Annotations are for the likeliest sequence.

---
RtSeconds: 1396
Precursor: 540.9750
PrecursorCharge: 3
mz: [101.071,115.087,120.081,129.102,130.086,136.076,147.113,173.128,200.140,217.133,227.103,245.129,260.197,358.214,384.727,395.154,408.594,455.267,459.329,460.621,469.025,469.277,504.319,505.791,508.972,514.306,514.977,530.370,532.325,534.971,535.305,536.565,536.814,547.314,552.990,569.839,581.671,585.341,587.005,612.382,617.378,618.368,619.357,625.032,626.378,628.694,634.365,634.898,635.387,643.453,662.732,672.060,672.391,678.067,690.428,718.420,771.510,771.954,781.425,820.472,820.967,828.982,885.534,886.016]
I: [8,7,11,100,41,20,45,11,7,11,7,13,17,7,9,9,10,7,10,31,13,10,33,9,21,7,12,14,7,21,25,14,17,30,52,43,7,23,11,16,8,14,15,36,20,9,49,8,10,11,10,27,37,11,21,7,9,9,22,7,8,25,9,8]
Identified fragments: 129.102 = y1-H2O+, 147.113 = y1+, 130.086 = y1-NH3+, 535.305 = precursor-NH3+++, 534.971 = precursor-H2O+++, 136.076 = Imm-Y, 530.370 = y5+, 120.081 = Imm-F, 643.453 = y6+, 459.329 = y4+, 771.510 = y7+, 395.154 = b4-NH3+, 101.071 = a1+, 718.420 = y12++
Possible sequences:
1) QGPEFYKQLALAKK (highly likely)
PTMs: none | Chemical formula: C76H121N19O20 | Error: -0.2 ppm | Cleavages seen: 6 of 13 | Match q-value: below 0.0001 | Taxon: Akkermansia muciniphila | Neutral mass: 1619.903 Da | Order not fixed by the main ion series: Q1-G2, P3-K7, L11-K13

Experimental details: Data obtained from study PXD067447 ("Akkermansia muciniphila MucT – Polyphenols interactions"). The sample was obtained from Akkermansia muciniphila ATCC BAA-835. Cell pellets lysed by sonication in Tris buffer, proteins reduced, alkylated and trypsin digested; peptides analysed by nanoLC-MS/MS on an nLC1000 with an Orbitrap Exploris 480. Recorded for this sample: strain: MucT (ATCC BAA-835); material: cells; medium: basal medium; treatment: vehicle control; time: 21 h. Cleaved with trypsin. The mass spectrometer used was Orbitrap Exploris 480, with HCD as the fragmentation method.